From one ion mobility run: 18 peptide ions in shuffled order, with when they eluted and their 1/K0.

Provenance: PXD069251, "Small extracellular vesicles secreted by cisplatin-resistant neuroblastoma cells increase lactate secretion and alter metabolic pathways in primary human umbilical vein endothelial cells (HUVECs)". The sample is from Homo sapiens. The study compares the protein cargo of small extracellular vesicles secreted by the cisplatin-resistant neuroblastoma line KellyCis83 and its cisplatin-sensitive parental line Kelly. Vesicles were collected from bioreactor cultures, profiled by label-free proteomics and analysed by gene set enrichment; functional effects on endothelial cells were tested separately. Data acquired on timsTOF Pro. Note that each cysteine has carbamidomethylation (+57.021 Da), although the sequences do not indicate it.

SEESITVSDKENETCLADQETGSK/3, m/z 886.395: 21.4 min, 1/K0 0.959
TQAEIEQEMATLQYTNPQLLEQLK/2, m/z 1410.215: 50.3 min, 1/K0 1.374
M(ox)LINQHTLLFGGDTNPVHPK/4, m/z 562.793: 31.3 min, 1/K0 0.876
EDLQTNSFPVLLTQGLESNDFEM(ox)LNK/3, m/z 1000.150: 54.9 min, 1/K0 1.048
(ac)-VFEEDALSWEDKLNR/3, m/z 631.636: 46.7 min, 1/K0 0.894
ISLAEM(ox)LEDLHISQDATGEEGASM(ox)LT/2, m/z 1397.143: 48.1 min, 1/K0 1.358
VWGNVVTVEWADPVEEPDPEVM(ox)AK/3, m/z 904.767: 47.9 min, 1/K0 0.996
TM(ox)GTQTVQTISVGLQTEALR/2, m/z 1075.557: 37.6 min, 1/K0 1.232
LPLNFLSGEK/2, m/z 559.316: 38.6 min, 1/K0 0.867
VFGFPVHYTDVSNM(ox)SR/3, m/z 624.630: 33.5 min, 1/K0 0.821
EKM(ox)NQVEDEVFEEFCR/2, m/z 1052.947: 36.3 min, 1/K0 1.149
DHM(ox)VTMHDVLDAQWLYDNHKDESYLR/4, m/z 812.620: 38.3 min, 1/K0 0.989
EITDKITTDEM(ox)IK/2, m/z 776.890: 21.1 min, 1/K0 1.066
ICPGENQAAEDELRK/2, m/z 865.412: 15.5 min, 1/K0 1.076
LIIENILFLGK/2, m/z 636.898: 54.9 min, 1/K0 0.954
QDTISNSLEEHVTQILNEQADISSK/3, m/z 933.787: 47.6 min, 1/K0 0.990
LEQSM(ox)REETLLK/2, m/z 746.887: 22.6 min, 1/K0 1.022
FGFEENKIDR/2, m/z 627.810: 20.7 min, 1/K0 0.939